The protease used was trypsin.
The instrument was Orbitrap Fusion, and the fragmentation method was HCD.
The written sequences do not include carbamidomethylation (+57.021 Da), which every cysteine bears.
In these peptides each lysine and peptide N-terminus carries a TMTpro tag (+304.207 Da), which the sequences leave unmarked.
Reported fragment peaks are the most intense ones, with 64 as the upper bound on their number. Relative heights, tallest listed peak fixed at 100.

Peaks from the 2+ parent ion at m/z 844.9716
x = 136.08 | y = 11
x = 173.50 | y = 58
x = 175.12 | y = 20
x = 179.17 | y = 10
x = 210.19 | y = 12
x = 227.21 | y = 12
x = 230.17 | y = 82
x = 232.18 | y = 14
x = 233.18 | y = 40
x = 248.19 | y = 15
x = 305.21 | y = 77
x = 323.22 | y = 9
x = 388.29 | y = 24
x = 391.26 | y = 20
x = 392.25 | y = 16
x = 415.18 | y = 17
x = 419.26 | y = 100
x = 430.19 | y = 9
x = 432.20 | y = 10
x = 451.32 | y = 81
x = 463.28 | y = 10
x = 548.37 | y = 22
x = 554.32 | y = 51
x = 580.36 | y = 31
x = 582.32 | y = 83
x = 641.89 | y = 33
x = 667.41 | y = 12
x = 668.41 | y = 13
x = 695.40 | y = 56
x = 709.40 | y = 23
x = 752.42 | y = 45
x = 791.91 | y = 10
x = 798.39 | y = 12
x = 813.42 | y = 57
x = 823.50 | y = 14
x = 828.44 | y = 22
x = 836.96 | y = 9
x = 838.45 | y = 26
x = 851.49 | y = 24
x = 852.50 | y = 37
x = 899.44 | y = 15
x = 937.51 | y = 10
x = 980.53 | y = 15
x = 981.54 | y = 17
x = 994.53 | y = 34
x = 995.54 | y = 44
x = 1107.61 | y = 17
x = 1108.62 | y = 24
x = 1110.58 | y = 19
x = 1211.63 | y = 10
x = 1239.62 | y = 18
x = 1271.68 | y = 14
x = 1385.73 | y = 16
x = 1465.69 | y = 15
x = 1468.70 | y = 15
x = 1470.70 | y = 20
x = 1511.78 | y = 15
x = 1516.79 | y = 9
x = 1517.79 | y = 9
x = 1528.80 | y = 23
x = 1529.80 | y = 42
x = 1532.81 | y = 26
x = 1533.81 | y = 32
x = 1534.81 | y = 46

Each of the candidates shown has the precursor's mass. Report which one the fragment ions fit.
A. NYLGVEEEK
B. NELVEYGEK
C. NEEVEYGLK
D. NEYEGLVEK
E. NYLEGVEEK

A. Matches (b and y ions) = 13 for A, 3 for B, 2 for C, 3 for D and 10 for E.

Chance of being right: 99%
Assignments: 136.08 is immonium Y; 305.21 is whole tag; 391.26 is a1; 419.26 is b1; 451.32 is y1; 580.36 is y2; 582.32 is b2; 667.41 is a3; 695.40 is b3; 709.40 is y3; 752.42 is b4; 823.50 is a5; 838.45 is y4; 851.49 is b5; 937.51 is y5; 980.53 is b6; 981.54 is b6 isotope; 994.53 is y6; 1107.61 is y7; 1108.62 is y7 isotope